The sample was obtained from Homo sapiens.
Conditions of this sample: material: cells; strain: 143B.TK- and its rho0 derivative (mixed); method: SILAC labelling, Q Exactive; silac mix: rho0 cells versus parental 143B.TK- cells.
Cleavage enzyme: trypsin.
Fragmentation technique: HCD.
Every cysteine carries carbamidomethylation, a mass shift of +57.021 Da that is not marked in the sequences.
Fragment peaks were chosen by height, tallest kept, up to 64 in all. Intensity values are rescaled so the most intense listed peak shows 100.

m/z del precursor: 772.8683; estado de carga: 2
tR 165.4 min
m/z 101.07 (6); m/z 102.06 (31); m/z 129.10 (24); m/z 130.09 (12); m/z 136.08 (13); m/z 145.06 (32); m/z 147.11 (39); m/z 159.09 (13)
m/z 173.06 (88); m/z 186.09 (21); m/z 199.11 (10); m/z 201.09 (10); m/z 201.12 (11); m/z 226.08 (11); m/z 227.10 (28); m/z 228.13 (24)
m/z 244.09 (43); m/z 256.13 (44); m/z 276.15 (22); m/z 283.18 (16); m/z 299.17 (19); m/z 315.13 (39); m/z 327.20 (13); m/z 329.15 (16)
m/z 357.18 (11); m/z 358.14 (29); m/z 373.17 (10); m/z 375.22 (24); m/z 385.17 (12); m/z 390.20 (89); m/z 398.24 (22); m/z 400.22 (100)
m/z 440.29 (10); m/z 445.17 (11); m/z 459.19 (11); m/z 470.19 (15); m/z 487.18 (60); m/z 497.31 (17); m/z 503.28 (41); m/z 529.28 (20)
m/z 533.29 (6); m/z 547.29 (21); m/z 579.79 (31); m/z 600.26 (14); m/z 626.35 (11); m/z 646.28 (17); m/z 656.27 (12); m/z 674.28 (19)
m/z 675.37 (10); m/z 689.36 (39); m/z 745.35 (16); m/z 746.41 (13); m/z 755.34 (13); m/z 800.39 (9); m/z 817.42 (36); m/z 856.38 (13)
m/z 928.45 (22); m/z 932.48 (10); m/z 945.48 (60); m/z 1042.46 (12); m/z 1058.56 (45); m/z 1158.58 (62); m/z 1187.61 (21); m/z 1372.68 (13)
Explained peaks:
390.20 → y3
173.06 → b1
487.18 → b4
945.48 → y7
1058.56 → y8
244.09 → b2
503.28 → y4
315.13 → internal ANE
147.11 → y1
689.36 → y5
817.42 → y6
145.06 → a1
102.06 → immonium E
358.14 → b3
228.13 → internal IN
129.10 → y1-H2O
276.15 → y2
928.45 → y7-NH3
186.09 → internal AN
1187.61 → y9
600.26 → b5
159.09 → immonium W
1372.68 → y11
856.38 → b7
1042.46 → b8
130.09 → y1-NH3
357.18 → internal NEL
226.08 → b2-H2O
373.17 → y3-NH3
800.39 → y6-NH3
101.07 → immonium Q
First choice: [Carbamyl]-EANELQQWINEK
Confidence in the match: 0.99
Modifications: carbamylation on the N-terminus
Elemental formula: C66H101N19O24
Monoisotopic mass: 1543.7267 Da
Precursor mass error: -3.0 ppm
Intensity explained: 58%
Bond coverage: 11 of 11
Source protein: Spectrin alpha chain, non-erythrocytic 1 (SPTAN1, Q13813)
Measured neutral mass: 1543.722 Da